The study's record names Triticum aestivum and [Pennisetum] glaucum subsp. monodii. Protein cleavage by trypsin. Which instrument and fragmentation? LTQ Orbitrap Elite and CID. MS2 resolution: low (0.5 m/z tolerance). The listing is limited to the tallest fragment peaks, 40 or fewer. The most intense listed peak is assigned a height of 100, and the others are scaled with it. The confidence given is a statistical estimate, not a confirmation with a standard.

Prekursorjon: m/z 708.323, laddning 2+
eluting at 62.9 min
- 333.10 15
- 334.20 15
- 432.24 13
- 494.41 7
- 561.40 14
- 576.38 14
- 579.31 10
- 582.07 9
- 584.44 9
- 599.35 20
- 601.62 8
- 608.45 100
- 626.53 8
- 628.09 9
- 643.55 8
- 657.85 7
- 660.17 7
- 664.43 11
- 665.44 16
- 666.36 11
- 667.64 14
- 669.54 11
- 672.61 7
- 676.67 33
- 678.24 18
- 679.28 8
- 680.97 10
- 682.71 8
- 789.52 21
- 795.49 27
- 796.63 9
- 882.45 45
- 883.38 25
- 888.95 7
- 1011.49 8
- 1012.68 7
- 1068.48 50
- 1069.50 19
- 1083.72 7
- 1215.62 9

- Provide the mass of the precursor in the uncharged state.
  Applying (m/z − 1.00728) × 2 yields 1414.631 Da.

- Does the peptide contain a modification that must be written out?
  Yes: oxidation on M3.

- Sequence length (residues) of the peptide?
  13 residues long.

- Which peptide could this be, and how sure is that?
  SLM(ox)GESSEFVGEK
ID confidence: confident, 99%

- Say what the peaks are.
  333.10 → y3
432.24 → y4
579.31 → y5
795.49 → y7
882.45 → y8
1011.49 → y9
1068.48 → y10
1215.62 → y11
608.45 → y11^2+
599.35 → y11-H2O^2+
796.63 → y7 isotope
883.38 → y8 isotope
1069.50 → y10 isotope

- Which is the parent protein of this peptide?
  Triosephosphate isomerase, cytosolic (CFC21_039774, A0A9R1JS78, Triticum aestivum), residues 101 to 113; the same sequence is also encoded elsewhere (other genes: 4).

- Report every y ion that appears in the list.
  y3, y4, y5, y7, y8, y9, y10 and y11.